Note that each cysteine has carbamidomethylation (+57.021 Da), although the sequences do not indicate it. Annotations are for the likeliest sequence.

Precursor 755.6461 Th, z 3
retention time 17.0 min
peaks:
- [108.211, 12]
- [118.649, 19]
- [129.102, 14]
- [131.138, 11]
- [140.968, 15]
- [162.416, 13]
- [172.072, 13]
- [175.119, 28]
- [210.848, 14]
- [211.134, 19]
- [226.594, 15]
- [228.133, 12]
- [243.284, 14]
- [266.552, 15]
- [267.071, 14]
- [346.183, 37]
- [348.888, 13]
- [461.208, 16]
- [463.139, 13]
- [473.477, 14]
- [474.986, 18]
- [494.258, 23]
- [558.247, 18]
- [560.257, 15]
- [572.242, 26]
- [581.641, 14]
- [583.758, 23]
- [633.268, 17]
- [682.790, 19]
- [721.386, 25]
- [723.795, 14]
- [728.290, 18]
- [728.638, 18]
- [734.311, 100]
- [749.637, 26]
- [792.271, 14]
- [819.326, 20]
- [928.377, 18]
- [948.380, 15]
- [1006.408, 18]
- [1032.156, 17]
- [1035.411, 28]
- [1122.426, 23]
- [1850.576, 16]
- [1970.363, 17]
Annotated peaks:
y1 +R	175.12
y3 +GN	346.18
y4 +D	461.21
y6 +GD	633.27
y7 +W	819.33
y8 +E	948.38
y9 +S	1035.41
y10 +S	1122.43
b9	1006.41
b10^2+ +H	572.24
b13^2+ +SSE	723.80
precursor-64^3+	734.31
precursor-18^3+	749.64
Top hit: GRGETM(+15.99)KDDHSSEWGDDGNR (0.90)
PTMs: oxidation on M6; Formula: C88H133N31O38S; Calculated monoisotopic mass: 2263.9149 Da; Bonds covered: 9 of 19; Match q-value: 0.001; Measured neutral mass: 2263.916 Da; Stretches of unproven order: G1-D9, G15-D16, G18-N19

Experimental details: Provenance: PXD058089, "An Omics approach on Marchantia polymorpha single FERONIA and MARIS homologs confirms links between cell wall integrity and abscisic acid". The sample analysed here came from Marchantia polymorpha. Conditions of this sample: run type: fraction series; material: thallus with rhizoids; pooled conditions: Tak-1, Tak-2, Mpfer-1, Mpmri-1; extract: strong cation exchange fractionation; fraction: SCX fraction 8. The enzyme used for digestion was trypsin. Fragmentation was carried out by HCD, with Q Exactive Plus as the instrument.